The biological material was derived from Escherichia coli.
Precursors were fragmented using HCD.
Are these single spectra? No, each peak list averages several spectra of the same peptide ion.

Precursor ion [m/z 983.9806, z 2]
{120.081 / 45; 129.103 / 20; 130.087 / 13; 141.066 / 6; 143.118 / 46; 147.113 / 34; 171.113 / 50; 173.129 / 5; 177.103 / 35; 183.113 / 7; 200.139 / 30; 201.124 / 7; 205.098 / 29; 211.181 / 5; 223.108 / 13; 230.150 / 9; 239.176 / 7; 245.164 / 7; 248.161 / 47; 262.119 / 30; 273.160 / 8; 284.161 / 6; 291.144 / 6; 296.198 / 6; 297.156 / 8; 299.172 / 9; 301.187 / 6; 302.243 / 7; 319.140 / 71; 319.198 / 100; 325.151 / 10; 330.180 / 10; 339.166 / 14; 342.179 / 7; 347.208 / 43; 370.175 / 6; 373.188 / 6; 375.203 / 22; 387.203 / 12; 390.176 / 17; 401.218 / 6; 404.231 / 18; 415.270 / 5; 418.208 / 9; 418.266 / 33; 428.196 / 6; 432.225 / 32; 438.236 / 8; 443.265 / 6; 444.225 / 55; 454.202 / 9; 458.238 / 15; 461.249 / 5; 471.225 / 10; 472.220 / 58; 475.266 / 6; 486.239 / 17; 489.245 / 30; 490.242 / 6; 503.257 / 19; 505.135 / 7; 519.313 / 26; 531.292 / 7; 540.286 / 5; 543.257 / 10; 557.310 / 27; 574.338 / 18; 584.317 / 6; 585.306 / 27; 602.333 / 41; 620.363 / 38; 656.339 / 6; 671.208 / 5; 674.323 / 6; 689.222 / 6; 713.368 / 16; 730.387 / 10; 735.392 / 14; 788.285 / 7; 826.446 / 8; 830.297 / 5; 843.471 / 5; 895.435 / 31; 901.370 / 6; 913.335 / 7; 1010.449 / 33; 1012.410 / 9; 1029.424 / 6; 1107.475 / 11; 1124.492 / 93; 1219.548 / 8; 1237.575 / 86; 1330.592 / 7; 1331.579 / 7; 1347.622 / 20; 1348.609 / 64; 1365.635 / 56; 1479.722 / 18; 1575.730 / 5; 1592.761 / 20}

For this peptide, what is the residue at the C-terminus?
Lysine (K).

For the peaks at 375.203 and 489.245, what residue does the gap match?
Difference 114.042, in line with asparagine (N) (residue mass 114.043).

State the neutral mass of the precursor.
With 1.00728 as the proton mass, (m/z − 1.00728) × 2 = 1965.947 Da.

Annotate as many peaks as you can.
147.113 y1 +K, 248.161 y2 +T, 319.198 y3 +A, 418.266 y4 +V, 519.313 y5 +T, 620.363 y6 +T, 735.392 y7 +D, 1010.449 y9 +DC(cam), 1124.492 y10 +N, 1237.575 y11 +L, 1365.635 y12 +Q, 1592.761 y14 +NI, 171.113 b2 +AV, 375.203 b4 +GF, 489.245 b5 +N, 602.333 b6 +I, 730.387 b7 +Q, 843.471 b8 +L, 129.103 y1-H2O, 130.087 y1-NH3, 230.150 y2-H2O, 301.187 y3-H2O, 1348.609 y12-NH3, 1575.730 y14-NH3, 472.220 b5-NH3, 584.317 b6-H2O, 585.306 b6-NH3, 713.368 b7-NH3, 826.446 b8-NH3, 143.118 a2, 200.139 a3, 347.208 a4, 461.249 a5, 574.338 a6, 173.129 int TV-CO, 177.103 int GF-CO, 183.113 int TV-H2O, 201.124 int TV, 205.098 int GF, 262.119 int FN, 319.140 int GFN, 418.208 int VGFN, 432.225 int GFNI, 471.225 int QLND, 503.257 int FNIQ, 505.135 int NDC(cam)D, 120.081 imm F, 490.242 b5 13C

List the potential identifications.
AVGFNIQLNDC(cam)DTTVATK
ID confidence: secure, 99%